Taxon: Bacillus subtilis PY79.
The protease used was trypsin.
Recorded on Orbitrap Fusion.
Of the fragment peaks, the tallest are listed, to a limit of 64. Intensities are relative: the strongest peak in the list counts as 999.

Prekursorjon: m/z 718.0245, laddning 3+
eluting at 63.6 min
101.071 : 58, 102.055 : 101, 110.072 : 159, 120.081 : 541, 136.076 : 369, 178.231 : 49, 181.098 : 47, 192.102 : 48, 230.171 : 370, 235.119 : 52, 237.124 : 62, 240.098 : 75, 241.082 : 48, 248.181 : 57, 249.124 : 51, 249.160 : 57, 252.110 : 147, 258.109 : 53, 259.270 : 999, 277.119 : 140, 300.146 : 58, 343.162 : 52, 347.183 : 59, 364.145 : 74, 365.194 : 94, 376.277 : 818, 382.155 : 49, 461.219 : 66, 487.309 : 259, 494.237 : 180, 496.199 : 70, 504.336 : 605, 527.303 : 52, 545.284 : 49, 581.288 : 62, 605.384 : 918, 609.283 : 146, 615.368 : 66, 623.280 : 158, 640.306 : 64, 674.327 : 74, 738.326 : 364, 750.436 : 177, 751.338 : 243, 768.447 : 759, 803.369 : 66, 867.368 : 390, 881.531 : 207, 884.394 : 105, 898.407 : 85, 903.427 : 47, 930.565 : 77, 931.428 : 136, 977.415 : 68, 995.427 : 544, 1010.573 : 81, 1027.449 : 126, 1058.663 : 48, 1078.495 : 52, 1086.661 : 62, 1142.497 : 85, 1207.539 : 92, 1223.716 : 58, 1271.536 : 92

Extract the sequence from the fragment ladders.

The 3+ precursor ion, m/z 718.0245, has neutral mass 2151.052 Da.

Beginning at water plus a proton (19.018), read the y ions from the C-terminus:
y1 376.277: +357.259 = K(+229.16)
y2 504.336: +128.059 = Q
y3 605.384: +101.048 = T
y4 768.447: +163.063 = Y
y5 881.531: +113.084 = L/I
y6 1010.573: +129.042 = E
Gap between the last y ion and the whole peptide (MH+): 1141.49 = residues not identified by this step

Beginning at a proton (1.007), read the b ions from the N-terminus:
b? 382.155: +381.148 = residues not identified by this step
b? 496.199: +114.044 = N
b? 609.283: +113.084 = L/I
b? 738.326: +129.043 = E
b? 867.368: +129.042 = E
b? 995.427: +128.059 = Q
b? 1142.497: +147.070 = F
b? 1271.536: +129.039 = E

Together the steps give (381.148 Da)NLEEQFELYTQK[+229.1629], with each open stretch written as its mass. I and L are not distinguished.

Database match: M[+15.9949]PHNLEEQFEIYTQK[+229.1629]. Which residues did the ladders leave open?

381.148 Da is M[+15.9949]PH, whose residues add up to 381.147.
Peptide mass: 2151.051 Da (calculated).

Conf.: 98%
Matched peaks: 101.071 = imm(Q); 102.055 = imm(E); 110.072 = imm(H); 120.081 = imm(F); 136.076 = imm(Y); 181.098 = b2-CH4SO; 230.171 = intact tag; 235.119 = internal-PH; 240.098 = internal-EQ-H2O; 249.124 = internal-FE-CO; 252.110 = internal-HN; 258.109 = internal-EQ; 277.119 = internal-FE; 364.145 = b3-H2O; 365.194 = internal-HNL; 376.277 = y1; 382.155 = b3; 487.309 = y2-NH3; 494.237 = internal-HNLE; 496.199 = b4; 504.336 = y2; 545.284 = b5-CH4SO; 581.288 = a5; 605.384 = y3; 609.283 = b5; 674.327 = b6-CH4SO; 738.326 = b6; 750.436 = y4-H2O; 768.447 = y4; 803.369 = b7-CH4SO; 867.368 = b7; 881.531 = y5; 931.428 = b8-CH4SO; 977.415 = b8-H2O; 995.427 = b8; 1010.573 = y6; 1078.495 = b9-CH4SO; 1142.497 = b9; 1207.539 = b10-CH4SO; 1271.536 = b10